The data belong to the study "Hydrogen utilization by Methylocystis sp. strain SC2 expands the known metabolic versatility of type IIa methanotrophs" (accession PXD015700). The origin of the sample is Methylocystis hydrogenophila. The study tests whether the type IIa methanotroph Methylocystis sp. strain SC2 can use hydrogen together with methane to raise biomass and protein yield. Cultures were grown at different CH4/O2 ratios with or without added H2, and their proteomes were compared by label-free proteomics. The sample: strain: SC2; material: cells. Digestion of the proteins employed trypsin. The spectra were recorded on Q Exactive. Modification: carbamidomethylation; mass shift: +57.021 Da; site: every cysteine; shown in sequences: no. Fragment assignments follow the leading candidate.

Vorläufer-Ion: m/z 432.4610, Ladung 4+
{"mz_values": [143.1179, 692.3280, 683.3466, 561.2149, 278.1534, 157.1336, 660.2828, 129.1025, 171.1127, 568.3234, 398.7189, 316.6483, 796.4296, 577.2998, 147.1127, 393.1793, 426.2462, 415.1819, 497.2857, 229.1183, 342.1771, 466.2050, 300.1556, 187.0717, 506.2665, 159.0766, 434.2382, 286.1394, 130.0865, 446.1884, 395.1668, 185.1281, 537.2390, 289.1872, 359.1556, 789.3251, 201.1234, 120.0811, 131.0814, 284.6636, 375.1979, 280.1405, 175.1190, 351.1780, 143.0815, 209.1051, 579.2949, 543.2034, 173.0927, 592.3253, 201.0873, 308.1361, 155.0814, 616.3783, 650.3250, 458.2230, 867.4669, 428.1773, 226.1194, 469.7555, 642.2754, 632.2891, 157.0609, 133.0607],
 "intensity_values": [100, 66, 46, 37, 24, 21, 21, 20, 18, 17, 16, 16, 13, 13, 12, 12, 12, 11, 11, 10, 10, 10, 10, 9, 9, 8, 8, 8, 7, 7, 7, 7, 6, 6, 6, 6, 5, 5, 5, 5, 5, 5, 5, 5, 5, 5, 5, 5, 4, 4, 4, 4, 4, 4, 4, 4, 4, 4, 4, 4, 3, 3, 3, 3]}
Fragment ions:
* 147.1127 = y1
* 289.1872 = y3
* 426.2462 = y4
* 497.2857 = y5
* 568.3234 = y6
* 284.6636 = y6 2+
* 683.3466 = y7
* 342.1771 = y7 2+
* 796.4296 = y8
* 398.7189 = y8 2+
* 867.4669 = y9
* 434.2382 = y9 2+
* 469.7555 = y10 2+
* 446.1884 = b4
* 561.2149 = b5
* 660.2828 = b6
* 789.3251 = b7
* 395.1668 = b7 2+
* 466.2050 = b9 2+
* 129.1025 = y1-H2O
* 130.0865 = y1-NH3
* 201.1234 = y2-NH3
* 428.1773 = b4-H2O
* 543.2034 = b5-H2O
* 642.2754 = b6-H2O
* 632.2891 = a6
* 280.1405 = AAH internal
* 300.1556 = VEA internal
* 351.1780 = AAHA internal
* 359.1556 = DKD internal
* 415.1819 = DVEA internal
* 458.2230 = KDDV internal
Call: SDKDDVEAALDAAHAAK (99%)
PTMs: none | Error: -1.2 ppm | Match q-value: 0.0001 | Precursor neutral mass: 1725.815 Da | Order not fixed by the main ion series: S1-D4